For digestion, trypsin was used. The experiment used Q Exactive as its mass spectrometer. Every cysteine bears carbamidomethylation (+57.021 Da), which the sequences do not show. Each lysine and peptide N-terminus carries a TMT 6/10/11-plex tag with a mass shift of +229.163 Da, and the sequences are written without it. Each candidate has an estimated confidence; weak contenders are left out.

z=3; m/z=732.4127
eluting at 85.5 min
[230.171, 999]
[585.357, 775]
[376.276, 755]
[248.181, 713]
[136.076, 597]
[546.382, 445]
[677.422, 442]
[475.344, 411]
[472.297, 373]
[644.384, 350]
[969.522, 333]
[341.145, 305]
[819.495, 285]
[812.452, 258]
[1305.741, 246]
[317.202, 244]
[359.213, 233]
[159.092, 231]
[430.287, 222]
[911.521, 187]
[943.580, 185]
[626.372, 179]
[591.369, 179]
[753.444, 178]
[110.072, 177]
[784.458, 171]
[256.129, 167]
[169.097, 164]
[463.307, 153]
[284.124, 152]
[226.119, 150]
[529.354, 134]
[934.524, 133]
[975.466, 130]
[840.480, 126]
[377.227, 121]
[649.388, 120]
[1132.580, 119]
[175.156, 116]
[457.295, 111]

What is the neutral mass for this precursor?
Neutral mass: 2194.216 Da; formula: (m/z − 1.00728) × 3.

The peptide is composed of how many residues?
Residue count: 16.

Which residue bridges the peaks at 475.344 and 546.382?
The residue mass of alanine (A) is 71.037, which matches the gap of 71.038.

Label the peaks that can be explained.
- 376.276: y1 +K
- 475.344: y2 +V
- 546.382: y3 +A
- 677.422: y4 +M
- 457.295: b2 +NL
- 585.357: b3 +Q
- 753.444: b5 +PA
- 840.480: b6 +S
- 969.522: b7 +E
- 1132.580: b8 +Y
- 529.354: y3-NH3
- 256.129: internal PAS
- 136.076: imm(Y)
- 230.171: intact tag

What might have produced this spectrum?
NLQPASEYTATLMAVK
Estimated confidence: 0.99

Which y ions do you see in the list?
y1, y2, y3 and y4.

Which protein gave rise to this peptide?
Fibronectin (FN1, A0ABI7ZUC0), residues 1055 to 1070.